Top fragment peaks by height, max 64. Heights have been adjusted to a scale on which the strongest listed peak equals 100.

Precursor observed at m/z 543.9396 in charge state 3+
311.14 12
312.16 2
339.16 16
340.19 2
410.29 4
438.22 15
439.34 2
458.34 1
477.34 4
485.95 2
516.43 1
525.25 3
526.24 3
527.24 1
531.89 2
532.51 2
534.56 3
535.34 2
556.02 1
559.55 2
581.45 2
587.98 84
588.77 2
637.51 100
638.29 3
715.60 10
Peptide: EAGVVGM[+15.9949]GGAGFPTHVK
Est. probability: 90%
Could also be: none
Modifications: oxidation on M7; Precursor error: -0.7 ppm; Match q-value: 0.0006; From protein: Electron transfer protein (prdC, A0AAX3H034); Position in protein: 85-101; Species: Clostridioides difficile; Measured neutral mass: 1628.797 Da
Labelled peaks:
ion	m/z
b4-H2O	339.16
b5-H2O	438.22
b5-H2O 13C	439.34
y10^2	485.95
b12^2	525.25
y11^2	559.55
y5	581.45
y12^2	587.98
y13^2	637.51
y15^2	715.60

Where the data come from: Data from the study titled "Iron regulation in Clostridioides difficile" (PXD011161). Sample: Clostridioides difficile 050-P50-2011. Sample conditions: material: cells (cytoplasmic proteome); genotype: wild type; treatment: low iron; dose: 0.2 µM iron; time: exponential growth phase; medium: Clostridium difficile minimal medium (CDMM). The digestion used trypsin. MS/MS on LTQ Orbitrap Elite, fragmentation by CID. Low-resolution MS/MS; allow 0.5 m/z on fragment masses.